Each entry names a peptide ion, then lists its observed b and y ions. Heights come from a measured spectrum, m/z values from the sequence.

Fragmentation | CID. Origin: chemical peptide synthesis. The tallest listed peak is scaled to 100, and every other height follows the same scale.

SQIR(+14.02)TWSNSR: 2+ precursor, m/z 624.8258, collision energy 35
175.1190	2	y1
216.0979	28	b2
262.1510	6	y2
300.6768	2	b5^2+
325.1562	4	y5^2+
329.1819	10	b3
376.1939	7	y3
437.2325	3	b7^2+
460.7385	6	y7^2+
463.2259	21	y4
494.2540	5	b8^2+
499.2987	21	b4
517.2805	13	y8^2+
537.7700	7	b9^2+
581.3098	18	y9^2+
600.3464	44	b5
649.3052	40	y5
750.3529	100	y6
786.4257	27	b6
873.4577	19	b7
920.4697	2	y7
987.5007	35	b8
1074.5327	25	b9

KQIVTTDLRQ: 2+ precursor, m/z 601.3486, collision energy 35
257.1608	4	b2
303.1775	3	y2
367.1956	1	y6^2+
370.2449	9	b3
416.2616	100	y3
469.3133	12	b4
528.3140	50	b9^2+
531.2885	8	y4
537.3011	10	y9^2+
570.3610	11	b5
632.3362	13	y5
671.4086	3	b6
733.3839	43	y6
786.4356	69	b7
832.4523	48	y7
899.5197	2	b8
945.5364	50	y8
1055.6207	7	b9
1073.5950	35	y9

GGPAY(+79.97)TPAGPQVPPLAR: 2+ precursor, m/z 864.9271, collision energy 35
456.2929	2	y4
526.1697	12	b5
551.8220	2	y11^2+
553.3456	100	y5
602.3458	1	y12^2+
627.2174	11	b6
652.4141	5	y6
795.3073	12	b8
807.9056	14	y15^2+
852.3287	5	b9
877.5254	14	y8
934.5469	24	y9
1005.5840	2	y10
1077.4401	3	b11
1102.6367	52	y11
1176.5085	72	b12
1203.6844	28	y12
1273.5613	1	b13
1446.7141	4	y13
1483.6981	4	b15
1554.7352	5	b16

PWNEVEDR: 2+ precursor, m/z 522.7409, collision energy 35
175.1190	6	y1
284.1393	32	b2
290.1459	17	y2
398.1823	11	b3
419.1885	11	y3
474.2145	4	y7^2+
518.2569	6	y4
527.2249	2	b4
626.2933	4	b5
647.2995	16	y5
755.3359	6	b6
761.3424	100	y6
870.3629	6	b7
947.4218	19	y7

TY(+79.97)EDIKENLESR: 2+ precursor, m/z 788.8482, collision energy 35
262.1510	20	y2
345.0846	33	b2
374.1852	1	y6^2+
391.1936	12	y3
438.2327	3	y7^2+
474.1272	20	b3
494.7747	6	y8^2+
504.2776	13	y4
552.2882	4	y9^2+
589.1542	86	b4
616.8095	20	y10^2+
618.3206	43	y5
658.2763	2	b10^2+
701.7924	3	b11^2+
702.2382	23	b5
738.3243	9	y11^2+
747.3632	75	y6
830.3332	4	b6
875.4581	100	y7
959.3758	7	b7
988.5422	80	y8
1073.4187	9	b8
1103.5691	33	y9
1186.5028	11	b9
1232.6117	21	y10
1315.5454	22	b10
1402.5774	3	b11

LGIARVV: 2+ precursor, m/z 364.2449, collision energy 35
118.0863	4	y1
171.1128	29	b2
217.1547	3	y2
256.1712	3	b5^2+
279.1921	54	y5^2+
284.1969	21	b3
305.7054	8	b6^2+
307.7029	2	y6^2+
355.2340	16	b4
373.2558	16	y3
444.2929	100	y4
511.3351	5	b5
557.3770	69	y5
610.4035	14	b6
614.3984	58	y6

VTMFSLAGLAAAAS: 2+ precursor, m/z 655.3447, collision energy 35
248.1241	6	y3
319.1612	15	y4
332.1638	3	b3
390.1983	55	y5
479.2323	12	b4
503.2824	12	y6
560.3038	79	y7
566.2643	55	b5
631.3409	52	y8
679.3484	27	b6
744.4250	15	y9
750.3855	52	b7
807.4069	18	b8
831.4570	18	y10
920.4910	100	b9
978.5255	9	y11
991.5281	48	b10
1062.5652	21	b11
1109.5659	3	y12
1133.6023	27	b12
1204.6394	3	b13

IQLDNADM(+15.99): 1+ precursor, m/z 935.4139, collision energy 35
281.0802	3	y2
352.1173	2	y3
355.2340	3	b3
466.1602	15	y4
470.2609	6	b4
581.1872	20	y5
584.3038	13	b5
655.3409	38	b6
694.2712	100	y6
770.3679	83	b7
822.3298	7	y7

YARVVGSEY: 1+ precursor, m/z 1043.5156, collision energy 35
391.2088	10	b3
455.1772	2	y4
490.2773	4	b4
554.2457	2	y5
589.3456	4	b5
646.3671	5	b6
653.3141	2	y6
733.3992	6	b7
809.4152	8	y7
862.4418	52	b8
880.4523	100	y8

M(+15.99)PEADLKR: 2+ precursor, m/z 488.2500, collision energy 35
175.1190	44	y1
245.0954	33	b2
303.2139	11	y2
366.2060	33	y6^2+
374.1380	39	b3
401.1942	6	b7^2+
414.7323	44	y7^2+
416.2980	89	y3
445.1751	17	b4
531.3250	39	y4
560.2021	33	b5
602.3621	100	y5
673.2861	11	b6
731.4046	67	y6
801.3811	17	b7
828.4574	33	y7

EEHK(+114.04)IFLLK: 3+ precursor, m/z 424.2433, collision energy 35
147.1128	16	y1
187.1441	1	y3^2+
259.0925	1	b2
260.1969	26	y2
260.6783	5	y4^2+
317.2203	6	y5^2+
319.6483	4	b4^2+
373.2809	24	y3
376.1903	13	b5^2+
396.1514	8	b3
438.2893	73	y6^2+
449.7245	3	b6^2+
506.2665	14	b7^2+
506.8188	9	y7^2+
520.3494	100	y4
562.8086	22	b8^2+
571.3400	19	y8^2+
633.4334	21	y5

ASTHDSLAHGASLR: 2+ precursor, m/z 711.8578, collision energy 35
288.2030	3	y2
356.1985	2	y7^2+
375.2350	6	y3
397.1830	7	b4
446.2722	5	y4
456.2565	2	y9^2+
503.2936	43	y5
512.2100	48	b5
513.7700	10	y10^2+
524.7440	5	b11^2+
568.2599	7	b12^2+
582.2994	74	y11^2+
599.2420	14	b6
624.8020	7	b13^2+
632.8233	50	y12^2+
640.3525	66	y6
676.3393	44	y13^2+
783.3632	24	b8
824.4737	26	y8
911.5057	100	y9
920.4221	28	b9
977.4435	6	b10
1026.5327	50	y10
1048.4806	10	b11
1135.5127	2	b12
1163.5916	6	y11
1248.5967	9	b13